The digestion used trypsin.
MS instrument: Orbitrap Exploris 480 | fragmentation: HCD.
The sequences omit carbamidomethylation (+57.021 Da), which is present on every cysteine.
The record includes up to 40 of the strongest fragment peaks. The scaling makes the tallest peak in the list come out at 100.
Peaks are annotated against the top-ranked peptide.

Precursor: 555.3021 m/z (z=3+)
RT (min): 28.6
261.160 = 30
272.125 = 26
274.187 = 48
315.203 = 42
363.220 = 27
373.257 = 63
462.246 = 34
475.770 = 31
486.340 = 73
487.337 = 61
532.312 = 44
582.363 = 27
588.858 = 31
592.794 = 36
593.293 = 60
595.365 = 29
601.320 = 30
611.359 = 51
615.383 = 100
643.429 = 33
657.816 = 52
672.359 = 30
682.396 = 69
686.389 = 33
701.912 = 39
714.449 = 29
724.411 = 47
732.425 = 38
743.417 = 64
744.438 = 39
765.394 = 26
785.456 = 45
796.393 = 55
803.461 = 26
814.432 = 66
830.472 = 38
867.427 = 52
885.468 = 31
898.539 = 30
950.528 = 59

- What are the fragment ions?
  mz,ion
261.160,y4-NH3^2
475.770,y8^2
532.312,y9^2
588.858,y10^2
595.365,y5
724.411,y13^2
732.425,y6
803.461,y7
950.528,y8

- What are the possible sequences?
  TDGDVLIFAHGHLLR
P(correct): 99%
Alternative assignments: none close
Probable second peptide in the scan: KFPHLNANFDEASQELVVR [z=4] - y2 274.187, y3 373.257, y4 486.340, y5 615.383, y7 830.472